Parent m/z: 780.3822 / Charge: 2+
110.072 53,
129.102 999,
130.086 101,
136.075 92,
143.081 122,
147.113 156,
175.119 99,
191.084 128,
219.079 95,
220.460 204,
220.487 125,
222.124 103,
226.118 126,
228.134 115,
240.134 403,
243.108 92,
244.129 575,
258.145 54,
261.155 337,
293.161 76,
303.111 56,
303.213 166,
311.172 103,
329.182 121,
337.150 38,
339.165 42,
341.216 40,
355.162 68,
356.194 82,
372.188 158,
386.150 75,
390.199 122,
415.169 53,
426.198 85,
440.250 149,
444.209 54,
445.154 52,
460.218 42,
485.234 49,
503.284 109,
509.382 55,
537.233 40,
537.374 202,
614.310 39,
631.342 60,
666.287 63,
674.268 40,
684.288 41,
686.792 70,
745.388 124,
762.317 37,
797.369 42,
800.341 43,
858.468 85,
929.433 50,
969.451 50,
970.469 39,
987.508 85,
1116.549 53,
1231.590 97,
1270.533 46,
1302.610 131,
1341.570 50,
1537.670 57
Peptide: EKADEELNQIENK (99%)
Theoretical neutral mass: 1558.7475 Da; Explained intensity: 62%; Source protein: 26S proteasome regulatory subunit RPN7, putative (PF3D7_1129200, Q8II71); Location: 79-91; Species: Plasmodium falciparum
Ion assignments: {"y1": 147.113, "y2": 261.155, "y3": 390.199, "y4": 503.284, "y5": 631.342, "y6": 745.388, "y7": 858.468, "y8": 987.508, "y9": 1116.549, "y10": 1231.590, "y11": 1302.610, "b2": 258.145, "b3": 329.182, "b4": 444.209, "b8": 929.433, "y1-18": 129.102, "y1-17": 130.086, "y2-17": 244.129, "y3-18": 372.188, "y5-17": 614.310, "b2-18": 240.134, "b3-18": 311.172, "b4-18": 426.198, "b6-18": 684.288, "b7-18": 797.369, "int. LN": 228.134, "int. NQ": 243.108, "int. LNQ": 356.194, "int. ADEE": 445.154, "int. ELNQ": 485.234}

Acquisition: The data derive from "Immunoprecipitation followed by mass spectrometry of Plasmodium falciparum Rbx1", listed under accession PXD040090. Organism(s): Plasmodium falciparum 3D7. The sample: genotype: episomal PfRbx1-myc expression; treatment: Myc-Trap immunoprecipitation; extract: anti-Myc immunoprecipitate eluate. Enzyme used for proteolysis: trypsin. Note that the data were acquired on Q Exactive HF with HCD fragmentation.